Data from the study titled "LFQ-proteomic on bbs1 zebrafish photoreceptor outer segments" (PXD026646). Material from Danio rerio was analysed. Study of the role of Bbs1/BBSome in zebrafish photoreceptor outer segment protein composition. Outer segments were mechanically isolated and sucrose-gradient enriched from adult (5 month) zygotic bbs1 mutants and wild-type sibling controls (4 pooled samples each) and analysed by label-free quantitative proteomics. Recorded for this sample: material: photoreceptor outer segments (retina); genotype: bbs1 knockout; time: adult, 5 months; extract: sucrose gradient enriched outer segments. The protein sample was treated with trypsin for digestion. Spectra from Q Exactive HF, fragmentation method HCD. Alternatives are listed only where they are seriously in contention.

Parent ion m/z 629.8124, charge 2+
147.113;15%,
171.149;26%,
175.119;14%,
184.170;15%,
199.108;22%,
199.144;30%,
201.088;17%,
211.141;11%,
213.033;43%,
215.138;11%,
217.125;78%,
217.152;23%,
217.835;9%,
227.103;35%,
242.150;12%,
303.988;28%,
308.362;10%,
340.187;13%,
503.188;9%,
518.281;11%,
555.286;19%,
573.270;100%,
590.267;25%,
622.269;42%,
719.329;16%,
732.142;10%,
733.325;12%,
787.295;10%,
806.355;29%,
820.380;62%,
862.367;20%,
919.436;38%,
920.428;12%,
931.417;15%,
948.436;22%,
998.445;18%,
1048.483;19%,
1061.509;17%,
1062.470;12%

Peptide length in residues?
11 residues.

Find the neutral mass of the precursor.
By the relation M = (m/z − 1.00728) × 2, M is 1257.610 Da.

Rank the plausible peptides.
  IPEISAQEEDK	confident, 99%

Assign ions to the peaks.
147.113 y1, 211.141 b2, 340.187 b3, 573.270 y10^2, 719.329 y6, 806.355 y7, 919.436 y8, 1048.483 y9

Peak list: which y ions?
y1, y6, y7, y8, y9 and y10.

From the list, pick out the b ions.
b2 and b3.